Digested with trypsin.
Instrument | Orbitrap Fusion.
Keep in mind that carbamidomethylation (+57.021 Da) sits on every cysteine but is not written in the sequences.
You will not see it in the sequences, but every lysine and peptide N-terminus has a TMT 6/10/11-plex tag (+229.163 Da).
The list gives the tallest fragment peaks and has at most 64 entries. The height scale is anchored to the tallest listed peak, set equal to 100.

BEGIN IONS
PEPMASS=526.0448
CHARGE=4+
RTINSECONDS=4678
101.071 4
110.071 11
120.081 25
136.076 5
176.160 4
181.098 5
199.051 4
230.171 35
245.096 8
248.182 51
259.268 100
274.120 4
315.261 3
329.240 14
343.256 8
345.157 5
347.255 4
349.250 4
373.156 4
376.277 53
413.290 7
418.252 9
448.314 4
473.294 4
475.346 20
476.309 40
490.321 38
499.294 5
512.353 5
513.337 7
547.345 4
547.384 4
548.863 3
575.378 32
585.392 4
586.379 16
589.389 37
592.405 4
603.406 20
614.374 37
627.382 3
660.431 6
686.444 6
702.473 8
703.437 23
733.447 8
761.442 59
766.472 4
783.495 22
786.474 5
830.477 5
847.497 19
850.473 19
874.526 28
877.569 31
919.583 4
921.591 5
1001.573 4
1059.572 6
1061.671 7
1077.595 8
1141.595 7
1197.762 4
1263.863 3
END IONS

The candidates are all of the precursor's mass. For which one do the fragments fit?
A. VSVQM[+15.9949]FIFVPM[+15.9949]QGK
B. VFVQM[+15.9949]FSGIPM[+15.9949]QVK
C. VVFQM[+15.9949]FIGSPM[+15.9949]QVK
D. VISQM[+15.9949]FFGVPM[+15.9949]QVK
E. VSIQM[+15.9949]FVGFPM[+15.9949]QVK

B; VFVQM[+15.9949]FSGIPM[+15.9949]QVK. b and y ions matched: 2 for A, 10 for B, 8 for C, 5 for D and 5 for E.

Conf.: 0.99
Fragment ions: 376.277 = y1 +K | 475.346 = y2 +V | 603.406 = y3 +Q | 847.497 = y5 +PM[+15.9949] | 329.240 = b1 +V | 476.309 = b2 +F | 575.378 = b3 +V | 703.437 = b4 +Q | 850.473 = b5 +M[+15.9949] | 1141.595 = b8 +FSG | 585.392 = y3-18 | 586.379 = y3-17 | 686.444 = y4-64 | 783.495 = y5-64 | 786.474 = b5-64 | 1077.595 = b8-64 | 448.314 = a2 | 547.384 = a3 | 373.156 = int(PM[+15.9949]Q) | 101.071 = imm. Q | 120.081 = imm. F | 230.171 = cleaved tag